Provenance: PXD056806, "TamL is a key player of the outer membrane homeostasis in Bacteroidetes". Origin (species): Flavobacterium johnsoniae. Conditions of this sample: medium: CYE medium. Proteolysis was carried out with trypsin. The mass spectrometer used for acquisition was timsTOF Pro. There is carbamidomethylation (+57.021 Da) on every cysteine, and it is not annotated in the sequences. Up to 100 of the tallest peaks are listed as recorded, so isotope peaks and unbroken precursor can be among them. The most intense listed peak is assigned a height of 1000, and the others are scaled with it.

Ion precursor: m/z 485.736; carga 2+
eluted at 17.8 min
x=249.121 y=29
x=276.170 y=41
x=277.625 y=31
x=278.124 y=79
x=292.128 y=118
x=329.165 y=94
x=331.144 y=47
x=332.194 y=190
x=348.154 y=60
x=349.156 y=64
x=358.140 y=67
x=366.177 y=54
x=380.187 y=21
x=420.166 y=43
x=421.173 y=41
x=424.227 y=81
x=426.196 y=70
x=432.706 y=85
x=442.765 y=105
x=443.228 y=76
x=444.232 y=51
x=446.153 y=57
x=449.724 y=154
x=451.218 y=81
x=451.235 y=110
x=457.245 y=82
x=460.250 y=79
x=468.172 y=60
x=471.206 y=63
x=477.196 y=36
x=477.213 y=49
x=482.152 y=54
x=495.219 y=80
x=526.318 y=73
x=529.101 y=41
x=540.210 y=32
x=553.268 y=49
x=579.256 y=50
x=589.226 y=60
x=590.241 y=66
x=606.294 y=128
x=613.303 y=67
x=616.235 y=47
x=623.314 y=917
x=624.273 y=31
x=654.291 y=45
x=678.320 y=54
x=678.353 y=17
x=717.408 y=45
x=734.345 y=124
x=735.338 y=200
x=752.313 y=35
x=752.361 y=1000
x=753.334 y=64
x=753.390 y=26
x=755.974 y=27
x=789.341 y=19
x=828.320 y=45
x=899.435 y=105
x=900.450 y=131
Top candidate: AFEYQGQK, 0.99
Intensity explained: 53%
Bond coverage: 5 of 7
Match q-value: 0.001
Source protein: L-glutamate gamma-semialdehyde dehydrogenase (SAMN05444388_101152, A0A1M5FX64)
Protein's organism: Flavobacterium johnsoniae
Neutral mass: 969.457 Da
Assigned peaks:
292.128 internal-YQ
332.194 y3
348.154 b3
421.173 internal-EYQ
443.228 y4-NH3
460.250 y4
477.213 precursor-NH3++
606.294 y5-NH3
623.314 y5
734.345 y6-H2O
735.338 y6-NH3
752.361 y6
899.435 y7